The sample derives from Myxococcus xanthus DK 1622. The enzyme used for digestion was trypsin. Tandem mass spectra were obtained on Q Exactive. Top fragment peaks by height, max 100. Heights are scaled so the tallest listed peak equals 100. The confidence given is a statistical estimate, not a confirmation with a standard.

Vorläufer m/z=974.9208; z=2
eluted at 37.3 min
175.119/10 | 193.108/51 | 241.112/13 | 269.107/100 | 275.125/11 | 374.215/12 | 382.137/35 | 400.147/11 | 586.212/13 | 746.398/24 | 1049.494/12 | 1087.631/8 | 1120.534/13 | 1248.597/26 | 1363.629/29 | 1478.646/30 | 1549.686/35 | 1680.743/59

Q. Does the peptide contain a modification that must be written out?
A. The answer is yes: carbamidomethylation on C13.

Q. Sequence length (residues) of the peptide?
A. 18 residues.

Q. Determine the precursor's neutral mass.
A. The neutral mass is 1947.827 Da, from (m/z − 1.00728) × 2.

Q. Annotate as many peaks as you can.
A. y1 175.119, a2 241.112, b2 269.107, y4 374.215, b3-H2O 382.137, b3 400.147, b5 586.212, y7 746.398, y10 1049.494, y11 1120.534, y12 1248.597, y13 1363.629, y14 1478.646, y15 1549.686, y16 1680.743

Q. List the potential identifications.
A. HMMADDQATSDLC[+57.0215]VGAAR (99%)

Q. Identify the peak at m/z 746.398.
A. The ion observed at m/z 746.398 is y7. It represents the last 7 residues (LCVGAAR), charge 1+.

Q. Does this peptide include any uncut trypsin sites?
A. Zero.

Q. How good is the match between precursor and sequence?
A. The calculated m/z is 974.9191, so the error is +1.7 ppm.